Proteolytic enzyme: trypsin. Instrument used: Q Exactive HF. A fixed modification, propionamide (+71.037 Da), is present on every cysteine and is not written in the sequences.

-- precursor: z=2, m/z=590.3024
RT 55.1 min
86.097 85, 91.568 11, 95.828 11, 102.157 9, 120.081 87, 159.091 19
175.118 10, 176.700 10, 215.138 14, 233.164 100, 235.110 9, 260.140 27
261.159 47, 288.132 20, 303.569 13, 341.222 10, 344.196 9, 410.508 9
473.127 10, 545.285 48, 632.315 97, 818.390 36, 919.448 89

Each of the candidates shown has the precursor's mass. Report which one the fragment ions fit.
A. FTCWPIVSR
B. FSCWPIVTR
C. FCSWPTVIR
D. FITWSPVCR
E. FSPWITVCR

Choice D (FITWSPVCR). The b and y ions that match come to 1 for A, 2 for B, 1 for C, 6 for D and 2 for E.

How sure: 99%
Interpreted peaks: y1 at 175.118 | y4 at 545.285 | y5 at 632.315 | y6 at 818.390 | y7 at 919.448 | b2 at 261.159 | b3-H2O at 344.196 | a2 at 233.164 | int IT at 215.138 | int TW-CO at 260.140 | int TW at 288.132 | L/I immonium at 86.097 | F immonium at 120.081 | W immonium at 159.091